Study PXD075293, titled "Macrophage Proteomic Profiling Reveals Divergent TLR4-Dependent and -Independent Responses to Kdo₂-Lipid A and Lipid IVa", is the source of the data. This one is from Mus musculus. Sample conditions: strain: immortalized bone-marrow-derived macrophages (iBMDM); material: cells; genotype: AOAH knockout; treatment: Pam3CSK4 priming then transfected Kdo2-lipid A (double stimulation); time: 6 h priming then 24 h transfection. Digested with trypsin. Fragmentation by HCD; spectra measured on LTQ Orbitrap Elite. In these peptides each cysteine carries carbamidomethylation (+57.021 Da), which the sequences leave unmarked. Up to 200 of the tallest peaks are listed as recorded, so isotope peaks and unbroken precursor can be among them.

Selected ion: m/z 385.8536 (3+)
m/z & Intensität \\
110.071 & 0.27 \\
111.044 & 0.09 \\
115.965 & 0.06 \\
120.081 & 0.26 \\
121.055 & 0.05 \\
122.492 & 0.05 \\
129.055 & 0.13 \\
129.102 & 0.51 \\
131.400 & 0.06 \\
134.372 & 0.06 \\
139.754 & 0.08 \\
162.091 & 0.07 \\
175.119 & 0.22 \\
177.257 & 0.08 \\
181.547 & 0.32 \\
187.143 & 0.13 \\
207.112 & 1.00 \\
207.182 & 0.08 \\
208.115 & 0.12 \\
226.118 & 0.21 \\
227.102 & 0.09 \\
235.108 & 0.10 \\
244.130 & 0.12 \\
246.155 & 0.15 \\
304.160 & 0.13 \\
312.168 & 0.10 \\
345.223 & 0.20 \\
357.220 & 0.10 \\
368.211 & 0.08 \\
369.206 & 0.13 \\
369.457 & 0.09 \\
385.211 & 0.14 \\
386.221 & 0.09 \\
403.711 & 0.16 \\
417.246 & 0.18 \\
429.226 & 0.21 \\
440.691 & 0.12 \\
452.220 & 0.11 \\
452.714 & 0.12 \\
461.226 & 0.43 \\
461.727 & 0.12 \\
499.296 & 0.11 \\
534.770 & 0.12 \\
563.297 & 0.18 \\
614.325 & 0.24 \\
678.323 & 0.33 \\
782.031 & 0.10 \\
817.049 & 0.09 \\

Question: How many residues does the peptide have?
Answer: 10 amino acid residues.

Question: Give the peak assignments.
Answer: 120.081 F immonium, 175.119 y1, 207.112 a2, 208.115 a2 13C, 235.108 b2, 244.130 DK internal, 246.155 y2, 345.223 y3, 403.711 y7^2+, 429.226 y8-CH4SO^2+, 452.220 y8-H2O^2+, 452.714 y8-NH3^2+, 461.226 y8^2+, 461.727 y8^2+ 13C, 499.296 y5-CH4SO, 563.297 y5, 614.325 y6-CH4SO, 678.323 y6

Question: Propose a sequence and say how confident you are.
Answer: SFDKDAM(ox)VAR [firm]